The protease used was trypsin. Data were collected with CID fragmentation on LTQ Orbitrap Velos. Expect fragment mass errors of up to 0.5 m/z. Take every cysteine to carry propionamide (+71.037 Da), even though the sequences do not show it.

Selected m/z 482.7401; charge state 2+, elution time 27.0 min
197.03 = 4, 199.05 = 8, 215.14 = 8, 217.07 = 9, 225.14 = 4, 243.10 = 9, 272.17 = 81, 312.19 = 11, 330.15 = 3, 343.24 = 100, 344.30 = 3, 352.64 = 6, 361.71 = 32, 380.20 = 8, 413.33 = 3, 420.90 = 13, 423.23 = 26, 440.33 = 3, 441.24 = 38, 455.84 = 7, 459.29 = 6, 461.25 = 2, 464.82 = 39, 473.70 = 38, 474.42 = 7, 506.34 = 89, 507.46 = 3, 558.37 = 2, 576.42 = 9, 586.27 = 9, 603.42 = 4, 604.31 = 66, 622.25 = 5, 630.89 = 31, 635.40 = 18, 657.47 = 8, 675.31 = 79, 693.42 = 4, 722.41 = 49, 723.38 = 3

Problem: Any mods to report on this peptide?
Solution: The answer is no.

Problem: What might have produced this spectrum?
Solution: ELSEYAPR, probability 99%

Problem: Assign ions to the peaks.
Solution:
  215.14 a2
  225.14 b2-H2O
  243.10 b2
  272.17 y2
  312.19 b3-H2O
  330.15 b3
  343.24 y3
  361.71 y6(2+)
  441.24 b4-H2O
  459.29 b4
  473.70 p-H2O(2+)
  506.34 y4
  507.46 y4 M+1
  604.31 b5-H2O
  622.25 b5
  635.40 y5
  675.31 b6-H2O
  693.42 b6
  722.41 y6
  723.38 y6 M+1

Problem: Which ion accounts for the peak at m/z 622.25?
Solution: Identity of m/z 622.25: b5 - the first 5 residues (ELSEY), charge 1+.

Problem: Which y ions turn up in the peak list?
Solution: y2, y3, y4, y5 and y6.